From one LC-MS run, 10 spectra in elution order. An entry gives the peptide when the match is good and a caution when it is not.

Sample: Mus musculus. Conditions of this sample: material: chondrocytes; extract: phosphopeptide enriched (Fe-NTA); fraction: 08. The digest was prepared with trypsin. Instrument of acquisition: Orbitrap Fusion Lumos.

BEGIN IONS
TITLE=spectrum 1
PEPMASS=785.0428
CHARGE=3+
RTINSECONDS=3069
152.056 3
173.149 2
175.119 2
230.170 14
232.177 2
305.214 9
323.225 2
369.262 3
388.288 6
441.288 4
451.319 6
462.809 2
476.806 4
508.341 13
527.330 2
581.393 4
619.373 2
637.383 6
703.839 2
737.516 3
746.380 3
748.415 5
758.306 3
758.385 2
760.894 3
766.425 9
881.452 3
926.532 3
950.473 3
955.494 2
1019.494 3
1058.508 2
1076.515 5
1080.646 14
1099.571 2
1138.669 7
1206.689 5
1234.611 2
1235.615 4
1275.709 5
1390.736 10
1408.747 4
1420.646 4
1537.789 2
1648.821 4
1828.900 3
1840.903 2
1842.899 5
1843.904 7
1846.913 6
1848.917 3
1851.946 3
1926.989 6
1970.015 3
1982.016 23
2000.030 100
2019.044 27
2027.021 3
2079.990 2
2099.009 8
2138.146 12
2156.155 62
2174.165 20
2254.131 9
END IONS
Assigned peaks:
y1	451.319
y2	508.341
y3	637.383
y4	766.425
y5	881.452
b1	737.516
b1 2+	369.262
b3 2+	441.288
b4 2+	476.806
b6	1138.669
y3-H2O	619.373
y4-H2O	748.415
y6-H3PO4	950.473
intact tag	305.214
Possible identities:
* (+304.21)-K(+304.21)GSAEGS(+79.97)S(+79.97)DEEGK(+304.21)	strong, 90%
Calculated mass: 2352.1069 Da | Precursor mass error: -0.1 ppm | Explained intensity: 15% | Cleavages seen: 9 of 12 | Species: Mus musculus

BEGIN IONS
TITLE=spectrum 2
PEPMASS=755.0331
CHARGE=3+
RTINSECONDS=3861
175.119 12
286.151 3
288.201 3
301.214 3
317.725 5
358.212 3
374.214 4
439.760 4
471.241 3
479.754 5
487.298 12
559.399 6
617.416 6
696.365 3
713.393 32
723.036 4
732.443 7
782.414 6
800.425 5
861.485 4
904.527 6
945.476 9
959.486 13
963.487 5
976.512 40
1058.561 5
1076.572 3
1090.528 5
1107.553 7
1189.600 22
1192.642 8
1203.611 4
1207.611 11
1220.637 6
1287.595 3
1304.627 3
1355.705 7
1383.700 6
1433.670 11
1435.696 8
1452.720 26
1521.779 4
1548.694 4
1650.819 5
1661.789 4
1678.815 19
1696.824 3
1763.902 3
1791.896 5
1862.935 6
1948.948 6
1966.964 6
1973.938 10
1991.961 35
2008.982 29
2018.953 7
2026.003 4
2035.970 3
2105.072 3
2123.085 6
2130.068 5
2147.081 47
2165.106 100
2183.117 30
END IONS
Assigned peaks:
y1	175.119
y3	374.214
y4	487.298
y6	713.393
b2	617.416
b3	732.443
b4	861.485
b5	976.512
b6	1107.553
b7	1220.637
b8	1383.700
y2-NH3	286.151
y6-NH3	696.365
y7-H3PO4	782.414
y8-H3PO4	945.476
y9-H3PO4	1058.561
y10-H3PO4	1189.600
y11-H3PO4	1304.627
y12-H3PO4	1433.670
y13-H3PO4	1548.694
b3-NH3 2+	358.212
b5-NH3	959.486
b5-H2O 2+	479.754
b6-NH3	1090.528
b7-NH3	1203.611
b9-H3PO4	1452.720
b11-H3PO4	1678.815
b12-H3PO4	1791.896
b13-H3PO4	1862.935
a7	1192.642
a8	1355.705
Possible identities:
* (+304.21)-RRDEDMLYS(+79.97)PELAQR	very strong, 99%
Calculated mass: 2262.0789 Da | Precursor mass error: -0.6 ppm | Explained intensity: 44% | Cleavages seen: 11 of 14 | Species: Mus musculus

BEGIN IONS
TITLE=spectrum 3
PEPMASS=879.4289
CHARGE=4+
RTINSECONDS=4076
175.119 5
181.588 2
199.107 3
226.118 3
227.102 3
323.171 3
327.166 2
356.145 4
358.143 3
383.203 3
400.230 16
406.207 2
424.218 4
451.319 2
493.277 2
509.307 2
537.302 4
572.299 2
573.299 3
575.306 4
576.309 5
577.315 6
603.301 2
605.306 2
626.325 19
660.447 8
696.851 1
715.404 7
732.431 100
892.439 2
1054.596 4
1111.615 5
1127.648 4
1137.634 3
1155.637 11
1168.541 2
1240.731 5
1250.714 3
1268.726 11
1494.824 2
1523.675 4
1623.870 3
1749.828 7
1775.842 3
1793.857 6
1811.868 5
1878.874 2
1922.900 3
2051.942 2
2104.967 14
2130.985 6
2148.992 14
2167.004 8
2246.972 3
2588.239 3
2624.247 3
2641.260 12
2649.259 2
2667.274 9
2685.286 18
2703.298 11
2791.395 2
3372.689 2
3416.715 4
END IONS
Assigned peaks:
y1	175.119
y3	400.230
y5	626.325
y19	2246.972
b4	732.431
b7	1054.596
b8	1155.637
b9	1268.726
b11	1494.824
b12	1623.870
y3-NH3	383.203
y11-H3PO4 2+	605.306
y16-H3PO4	1793.857
y17-H3PO4	1922.900
y18-H3PO4	2051.942
y19-H3PO4	2148.992
y23-H3PO4	2588.239
y24-H3PO4	2685.286
b4-NH3	715.404
b8-H2O	1137.634
b9-H2O	1250.714
b23-H3PO4	2791.395
a8	1127.648
a9	1240.731
int(PE-CO)	199.107
int(PQ)	226.118
int(PE)	227.102
int(PPQ)	323.171
int(PQT)	327.166
int(PEE)	356.145
int(EPM)	358.143
int(PPQT)	424.218
int(PPQTL)	537.302
Possible identities:
* (+304.21)-RVGDPPQTLPEEPMEVQGAERTS(+79.97)PEPQR	moderate, 80%
* (+304.21)-RVGDPPQTLPEEPMEVQGAERT(+79.97)SPEPQR	very weak, 5%
Same sequence; the site is what is uncertain.
Species: Mus musculus

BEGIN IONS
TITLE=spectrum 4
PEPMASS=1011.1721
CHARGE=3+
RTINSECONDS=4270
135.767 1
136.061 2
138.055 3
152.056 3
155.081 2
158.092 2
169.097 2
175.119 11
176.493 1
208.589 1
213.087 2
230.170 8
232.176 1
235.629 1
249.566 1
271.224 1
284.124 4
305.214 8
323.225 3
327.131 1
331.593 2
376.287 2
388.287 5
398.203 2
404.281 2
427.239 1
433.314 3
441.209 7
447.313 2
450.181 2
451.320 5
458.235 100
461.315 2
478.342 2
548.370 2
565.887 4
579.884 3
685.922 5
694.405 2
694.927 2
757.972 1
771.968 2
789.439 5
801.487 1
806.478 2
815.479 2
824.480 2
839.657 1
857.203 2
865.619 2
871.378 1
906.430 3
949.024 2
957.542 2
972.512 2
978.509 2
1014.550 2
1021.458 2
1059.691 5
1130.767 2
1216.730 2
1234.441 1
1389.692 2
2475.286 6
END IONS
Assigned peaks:
y1	175.119
y4	458.235
y8	906.430
y9	1021.458
b1	461.315
b2 2+	447.313
y1-NH3	158.092
y4-NH3	441.209
b4-H3PO4	1059.691
b5-H3PO4 2+	579.884
b7-H3PO4 2+	685.922
b9-H3PO4 2+	771.968
b10-H3PO4 2+	815.479
b14-H3PO4 2+	1014.550
a2	865.619
parent-H3PO4 3+	978.509
int(PG)	155.081
int(PA)	169.097
int(PD)	213.087
int(PAD)	284.124
intact tag	305.214
Possible identities:
* (+304.21)-RK(+304.21)PS(+79.97)VPDTASPADDSFVDPGER	very strong, 98%
Calculated mass: 3030.4945 Da | Precursor mass error: -0.0 ppm | Explained intensity: 64% | Cleavages seen: 6 of 21 | Species: Mus musculus

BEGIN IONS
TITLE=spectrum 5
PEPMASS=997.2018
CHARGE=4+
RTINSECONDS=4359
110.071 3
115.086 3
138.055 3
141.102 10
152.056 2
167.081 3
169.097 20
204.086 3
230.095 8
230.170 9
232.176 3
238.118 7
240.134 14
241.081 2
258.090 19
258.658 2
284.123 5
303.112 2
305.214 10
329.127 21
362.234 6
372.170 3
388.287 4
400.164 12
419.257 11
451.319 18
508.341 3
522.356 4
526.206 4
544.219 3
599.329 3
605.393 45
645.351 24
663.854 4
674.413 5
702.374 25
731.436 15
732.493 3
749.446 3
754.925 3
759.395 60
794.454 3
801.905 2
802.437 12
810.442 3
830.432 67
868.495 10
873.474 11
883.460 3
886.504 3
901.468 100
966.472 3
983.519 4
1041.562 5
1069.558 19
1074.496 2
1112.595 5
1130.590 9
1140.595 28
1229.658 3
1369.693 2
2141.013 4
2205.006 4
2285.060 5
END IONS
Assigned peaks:
y1	451.319
y2	508.341
y3	605.393
y6	966.472
b1	362.234
b2	419.257
b4	645.351
b5	702.374
b6	759.395
b7	830.432
b8	901.468
b10	1069.558
b11	1140.595
y4-H3PO4	674.413
y5-H3PO4	731.436
y6-H3PO4	868.495
y7-H3PO4	983.519
y8-H3PO4	1130.590
y9-H3PO4	1229.658
y17-H3PO4 2+	1074.496
y18-H3PO4	2205.006
b8-H2O	883.460
a7	802.437
a8	873.474
a10	1041.562
a11	1112.595
int(AP-CO)	141.102
int(AP)	169.097
int(PC(+57.02)-CO)	230.095
int(AAP)	240.134
int(PC(+57.02))	258.090
int(GPE)	284.123
int(C(+57.02)AA)	303.112
int(APC(+57.02))	329.127
int(FDH)	400.164
int(PC(+57.02)AAGS)	544.219
Imm-H	110.071
intact tag	305.214
Possible identities:
* (+304.21)-GGPEGGAAPAAPC(+57.02)AAGSGPADTEM(+15.99)EEVFDHGS(+79.97)PGK(+304.21)	very strong, 99%
Calculated mass: 3984.7793 Da | Precursor mass error: -0.3 ppm | Explained intensity: 87% | Cleavages seen: 13 of 34 | Species: Mus musculus

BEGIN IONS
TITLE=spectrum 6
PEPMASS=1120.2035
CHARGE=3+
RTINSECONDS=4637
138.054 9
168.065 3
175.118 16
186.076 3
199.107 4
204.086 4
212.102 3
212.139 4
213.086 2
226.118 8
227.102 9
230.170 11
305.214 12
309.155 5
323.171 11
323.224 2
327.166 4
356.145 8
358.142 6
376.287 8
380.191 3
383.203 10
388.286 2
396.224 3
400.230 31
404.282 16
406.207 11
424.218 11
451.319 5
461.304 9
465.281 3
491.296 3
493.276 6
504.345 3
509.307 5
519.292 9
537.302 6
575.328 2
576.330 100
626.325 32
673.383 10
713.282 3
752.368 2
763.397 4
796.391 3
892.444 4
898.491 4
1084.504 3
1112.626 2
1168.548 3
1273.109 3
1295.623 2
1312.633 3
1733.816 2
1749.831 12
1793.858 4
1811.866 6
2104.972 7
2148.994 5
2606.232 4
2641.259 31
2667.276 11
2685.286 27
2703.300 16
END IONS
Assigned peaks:
y1	175.118
y3	400.230
y5	626.325
b1	404.282
b2	461.304
b3	576.330
b4	673.383
b6	898.491
b8	1112.626
y3-NH3	383.203
y7-H3PO4	796.391
y16-H3PO4	1793.858
y19-H3PO4	2148.994
y24-H3PO4	2685.286
a1	376.287
int(PE-CO)	199.107
int(DP)	213.086
int(PQ)	226.118
int(PE)	227.102
int(PQT-H2O)	309.155
int(PPQ)	323.171
int(PQT)	327.166
int(PEE)	356.145
int(EPM)	358.142
int(PPQT)	424.218
int(PPQTL)	537.302
int(PEEPME)	713.282
intact tag	305.214
Possible identities:
* (+304.21)-VGDPPQTLPEEPMEVQGAERTS(+79.97)PEPQR	moderate, 80%
* (+304.21)-VGDPPQTLPEEPMEVQGAERT(+79.97)SPEPQR	very weak, 5%
Same sequence; the site is what is uncertain.
Species: Mus musculus

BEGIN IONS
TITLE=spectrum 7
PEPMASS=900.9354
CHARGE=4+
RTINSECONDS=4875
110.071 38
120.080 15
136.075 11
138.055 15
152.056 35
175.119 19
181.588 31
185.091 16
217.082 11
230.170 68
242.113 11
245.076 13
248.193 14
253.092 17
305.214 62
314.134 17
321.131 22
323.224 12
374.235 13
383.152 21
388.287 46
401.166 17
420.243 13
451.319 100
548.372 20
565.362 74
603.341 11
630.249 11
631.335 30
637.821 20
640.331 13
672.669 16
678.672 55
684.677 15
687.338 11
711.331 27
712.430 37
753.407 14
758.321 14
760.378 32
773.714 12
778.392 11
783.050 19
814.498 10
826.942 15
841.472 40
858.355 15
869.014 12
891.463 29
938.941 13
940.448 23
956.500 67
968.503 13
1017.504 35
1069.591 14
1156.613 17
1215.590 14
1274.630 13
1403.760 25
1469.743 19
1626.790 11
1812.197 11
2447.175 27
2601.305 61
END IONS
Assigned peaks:
y1	451.319
y2	565.362
y3	712.430
y4	841.472
y5	956.500
y6	1069.591
y7	1156.613
y10	1469.743
b4	858.355
b10 2+	940.448
b12 3+	711.331
b3-H3PO4	631.335
b4-H3PO4	760.378
b8-H3PO4 2+	753.407
b9-H3PO4 2+	826.942
b10-H3PO4 2+	891.463
b12-H3PO4 2+	1017.504
int(PS)	185.091
int(DT)	217.082
int(DE)	245.076
int(HD)	253.092
int(PSE)	314.134
int(PSES)	401.166
Imm-H	110.071
Imm-F	120.080
intact tag	305.214
Possible identities:
* (+304.21)-S(+79.97)QEEPK(+304.21)DTFEHDPSESIDEFNK(+304.21)	very strong, 99%
Calculated mass: 3599.7127 Da | Precursor mass error: -0.0 ppm | Explained intensity: 51% | Cleavages seen: 10 of 21 | Species: Mus musculus

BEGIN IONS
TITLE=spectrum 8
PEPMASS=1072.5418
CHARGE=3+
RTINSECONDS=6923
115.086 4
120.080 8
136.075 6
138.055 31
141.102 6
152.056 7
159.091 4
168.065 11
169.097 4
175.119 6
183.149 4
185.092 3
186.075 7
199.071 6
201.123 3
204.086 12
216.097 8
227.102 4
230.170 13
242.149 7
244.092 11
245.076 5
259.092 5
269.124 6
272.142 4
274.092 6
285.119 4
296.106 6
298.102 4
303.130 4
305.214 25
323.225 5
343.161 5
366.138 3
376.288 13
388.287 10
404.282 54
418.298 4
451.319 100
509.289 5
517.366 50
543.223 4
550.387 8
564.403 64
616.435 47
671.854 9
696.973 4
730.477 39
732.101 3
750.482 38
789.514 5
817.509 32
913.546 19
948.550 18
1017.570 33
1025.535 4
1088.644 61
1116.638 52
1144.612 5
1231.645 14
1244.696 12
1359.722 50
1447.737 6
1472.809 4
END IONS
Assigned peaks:
y1	451.319
y2	564.403
y3	750.482
y4	913.546
y6	1144.612
y7	1231.645
b1	404.282
b2	517.366
b3	616.435
b4	730.477
b5	817.509
b6	948.550
b7-H3PO4	1017.570
b8-H3PO4	1116.638
b9-H3PO4	1244.696
b11-H3PO4	1472.809
a1	376.288
a5	789.514
int(SQ)	216.097
int(LQ)	242.149
int(QD)	244.092
int(SQS-H2O)	285.119
int(SQS)	303.130
int(VQD)	343.161
Imm-Y	136.075
Imm-W	159.091
intact tag	305.214
Possible identities:
* (+304.21)-VIVNSMS(+79.97)VQDLQASQSAC(+57.02)YWLK(+304.21)	very strong, 98%
Calculated mass: 3214.6053 Da | Precursor mass error: -0.5 ppm | Explained intensity: 66% | Cleavages seen: 12 of 21 | Species: Mus musculus

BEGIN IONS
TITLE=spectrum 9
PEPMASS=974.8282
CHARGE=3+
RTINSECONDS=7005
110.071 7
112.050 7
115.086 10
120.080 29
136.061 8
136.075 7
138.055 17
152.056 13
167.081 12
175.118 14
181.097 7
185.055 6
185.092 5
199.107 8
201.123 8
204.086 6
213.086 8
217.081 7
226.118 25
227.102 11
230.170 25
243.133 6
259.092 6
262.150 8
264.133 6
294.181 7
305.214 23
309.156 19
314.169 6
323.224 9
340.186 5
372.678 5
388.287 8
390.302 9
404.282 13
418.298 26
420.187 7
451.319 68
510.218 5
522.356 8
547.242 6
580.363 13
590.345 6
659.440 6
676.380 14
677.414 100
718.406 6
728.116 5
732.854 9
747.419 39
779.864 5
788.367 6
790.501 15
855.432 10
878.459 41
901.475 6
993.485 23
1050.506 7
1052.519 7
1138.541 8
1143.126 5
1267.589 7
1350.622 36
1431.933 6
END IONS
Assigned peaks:
y1	451.319
y2	580.363
y3	677.414
y4	790.501
b1	418.298
b3	676.380
b4	747.419
b5	878.459
b6	993.485
b7	1050.506
a1	390.302
int(PE-CO)	199.107
int(TV)	201.123
int(SE)	217.081
int(PQ)	226.118
int(PE)	227.102
int(EE)	259.092
int(LPE)	340.186
Imm-F	120.080
intact tag	305.214
Possible identities:
* (+304.21)-IEEAMDGSET(+79.97)PQLFTVLPEK(+304.21)	weak, 50%
* (+304.21)-IEEAMDGSETPQLFT(+79.97)VLPEK(+304.21)	very weak, 30%
* (+304.21)-IEEAMDGS(+79.97)ETPQLFTVLPEK(+304.21)	very weak, 20%
Same sequence; the site is what is uncertain.
Species: Mus musculus

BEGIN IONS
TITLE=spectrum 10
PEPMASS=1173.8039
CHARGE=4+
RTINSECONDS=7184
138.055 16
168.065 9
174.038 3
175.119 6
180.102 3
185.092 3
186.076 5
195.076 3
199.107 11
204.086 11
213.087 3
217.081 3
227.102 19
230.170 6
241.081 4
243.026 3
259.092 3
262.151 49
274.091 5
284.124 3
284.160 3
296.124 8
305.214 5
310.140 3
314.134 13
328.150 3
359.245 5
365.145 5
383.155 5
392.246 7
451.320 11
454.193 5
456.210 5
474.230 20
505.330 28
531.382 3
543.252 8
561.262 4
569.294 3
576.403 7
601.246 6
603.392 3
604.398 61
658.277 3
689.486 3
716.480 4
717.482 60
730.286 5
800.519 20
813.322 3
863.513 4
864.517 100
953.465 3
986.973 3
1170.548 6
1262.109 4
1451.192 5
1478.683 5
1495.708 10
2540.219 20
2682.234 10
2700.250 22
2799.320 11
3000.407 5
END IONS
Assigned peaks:
y1	175.119
y2	262.151
y4	474.230
b1	392.246
b2	505.330
b3	604.398
b4	717.482
b5	864.517
y5-H3PO4	543.252
y6-H3PO4	658.277
y10-H3PO4	1170.548
y13-H3PO4	1495.708
y22-H3PO4	2540.219
y23-H3PO4	2700.250
y24-H3PO4	2799.320
b5-CH4SO	800.519
a3	576.403
a4	689.486
int(PD-CO)	185.092
int(PE-CO)	199.107
int(PD)	213.087
int(ES)	217.081
int(PE)	227.102
int(EE-H2O)	241.081
int(EE)	259.092
int(PES-H2O)	296.124
int(PET-H2O)	310.140
int(PES)	314.134
int(PET)	328.150
int(PETQ)	456.210
int(PETQL)	569.294
int(PESSAE)	601.246
intact tag	305.214
Possible identities:
* (+304.21)-SLVLM(+15.99)PESSAEETTVC(+57.02)PETQLSFLEPLDLNREDS(+79.97)PDSR	strong, 90%
Calculated mass: 4691.1832 Da | Precursor mass error: +0.7 ppm | Explained intensity: 77% | Cleavages seen: 8 of 37 | Species: Mus musculus